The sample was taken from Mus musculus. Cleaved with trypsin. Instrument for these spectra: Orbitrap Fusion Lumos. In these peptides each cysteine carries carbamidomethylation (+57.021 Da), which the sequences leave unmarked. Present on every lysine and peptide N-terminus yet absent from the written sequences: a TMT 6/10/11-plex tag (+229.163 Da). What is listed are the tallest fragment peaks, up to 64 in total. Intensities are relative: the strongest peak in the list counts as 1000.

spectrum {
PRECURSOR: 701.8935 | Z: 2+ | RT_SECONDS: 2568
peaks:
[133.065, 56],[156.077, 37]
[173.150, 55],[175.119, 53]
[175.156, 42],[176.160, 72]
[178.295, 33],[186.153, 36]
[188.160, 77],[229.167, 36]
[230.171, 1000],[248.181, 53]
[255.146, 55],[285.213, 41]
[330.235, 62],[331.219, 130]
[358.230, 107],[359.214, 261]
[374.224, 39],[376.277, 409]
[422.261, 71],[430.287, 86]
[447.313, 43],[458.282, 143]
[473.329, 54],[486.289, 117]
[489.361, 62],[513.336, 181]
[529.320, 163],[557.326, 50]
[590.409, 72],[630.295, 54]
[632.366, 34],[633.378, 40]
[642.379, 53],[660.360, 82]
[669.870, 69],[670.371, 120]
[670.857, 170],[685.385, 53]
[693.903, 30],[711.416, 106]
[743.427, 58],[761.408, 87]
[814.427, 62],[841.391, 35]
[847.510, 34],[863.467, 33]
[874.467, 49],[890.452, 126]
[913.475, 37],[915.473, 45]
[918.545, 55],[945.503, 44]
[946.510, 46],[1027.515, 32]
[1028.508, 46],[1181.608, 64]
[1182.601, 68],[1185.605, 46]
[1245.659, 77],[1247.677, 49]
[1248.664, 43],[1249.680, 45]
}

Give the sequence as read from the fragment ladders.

Neutral precursor mass: 1401.772 Da, from m/z 701.8935 at charge 2+.

Take water plus a proton (19.018) as the start and read the y series from the C-terminus:
y1 376.277: +357.259 = K(+229.16)
y2 513.336: +137.059 = H
y3 642.379: +129.043 = E
y4 743.427: +101.048 = T
y5 874.467: +131.040 = M
y6 945.503: +71.036 = A
Going from the last y ion to the whole peptide (MH+): 457.28 = a gap consistent with D + L/I, or E + V, after taking off the terminal +229.16

Start at 1.007 (a proton) and follow the b series from the N-terminus:
b1 359.214: +358.207 = E with the terminal +229.16
b2 458.282: +99.068 = V
b3 529.320: +71.038 = A
b4 660.360: +131.040 = M
b5 761.408: +101.048 = T
b6 890.452: +129.044 = E
b7 1027.515: +137.063 = H
MH+ less water exceeds the last b ion by 357.25, corresponding to K(+229.16)

Match: EVAMTEHK, calculated mass 1401.769 Da.

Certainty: firm, 99%
Fragment annotation:
230.171  intact tag
331.219  a1
359.214  b1
376.277  y1
430.287  a2
458.282  b2
513.336  y2
529.320  b3
632.366  a4
642.379  y3
660.360  b4
743.427  y4
761.408  b5
874.467  y5
890.452  b6
945.503  y6
946.510  y6 isotope
1027.515  b7
Probably co-isolated: QQAQETLK (2+, m/z 702.42): b2 486.289, y2 489.361, b3 557.326, y3 590.409, b4 685.385, b5 814.427, y5 847.510, b6 915.473, y6 918.545